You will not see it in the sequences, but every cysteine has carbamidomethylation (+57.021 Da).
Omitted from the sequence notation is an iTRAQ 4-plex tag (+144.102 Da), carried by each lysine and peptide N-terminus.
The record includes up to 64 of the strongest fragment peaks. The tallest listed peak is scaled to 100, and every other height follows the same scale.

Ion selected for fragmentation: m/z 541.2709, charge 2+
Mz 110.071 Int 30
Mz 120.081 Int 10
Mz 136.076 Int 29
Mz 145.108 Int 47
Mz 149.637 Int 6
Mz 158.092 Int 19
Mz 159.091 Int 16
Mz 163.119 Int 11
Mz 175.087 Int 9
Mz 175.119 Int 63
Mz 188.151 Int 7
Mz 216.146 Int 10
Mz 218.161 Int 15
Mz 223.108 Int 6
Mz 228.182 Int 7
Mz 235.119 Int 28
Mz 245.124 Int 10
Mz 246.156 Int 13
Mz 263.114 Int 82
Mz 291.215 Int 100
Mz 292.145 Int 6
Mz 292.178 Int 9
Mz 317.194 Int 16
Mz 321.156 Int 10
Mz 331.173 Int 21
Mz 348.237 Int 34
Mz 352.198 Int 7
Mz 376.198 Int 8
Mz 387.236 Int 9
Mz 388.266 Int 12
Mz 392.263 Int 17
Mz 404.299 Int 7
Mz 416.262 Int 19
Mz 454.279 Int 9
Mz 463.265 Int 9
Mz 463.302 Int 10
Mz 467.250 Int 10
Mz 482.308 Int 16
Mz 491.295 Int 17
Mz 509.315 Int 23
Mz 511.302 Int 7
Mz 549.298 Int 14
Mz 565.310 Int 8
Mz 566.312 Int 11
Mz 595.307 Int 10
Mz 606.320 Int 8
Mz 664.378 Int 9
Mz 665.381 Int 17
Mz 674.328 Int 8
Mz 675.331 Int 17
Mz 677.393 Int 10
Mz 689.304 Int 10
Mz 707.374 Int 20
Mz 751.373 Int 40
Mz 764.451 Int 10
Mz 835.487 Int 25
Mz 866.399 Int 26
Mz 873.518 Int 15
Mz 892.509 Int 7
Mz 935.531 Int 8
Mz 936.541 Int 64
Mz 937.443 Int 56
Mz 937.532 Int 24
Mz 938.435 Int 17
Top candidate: ADW[+15.9949]SSLSR, probability 90%
Mods: oxidation on W3; Chemical formula: C43[13C]3H72N13[15N]O16; Monoisotopic mass: 1080.5322 Da; Mass error: -4.6 ppm; Explained intensity: 23%; Cleavages seen: 4 of 7; Neutral mass: 1080.527 Da; Stretches of unproven order: S4-S7
Fragment ions: 175.119 -> y1, 549.298 -> y5, 751.373 -> y6, 866.399 -> y7, 216.146 -> b1, 331.173 -> b2, 158.092 -> y1-NH3, 245.124 -> y2-NH3, 689.304 -> b5-H2O, 188.151 -> a1, 159.091 -> imm W, 145.108 -> tag ion

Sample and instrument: The sample under study is from Mus musculus. Sample conditions: material: sperm; itraq mix: Cmtm4 knockout and wild type. Protease used: trypsin. Instrument used: Q Exactive.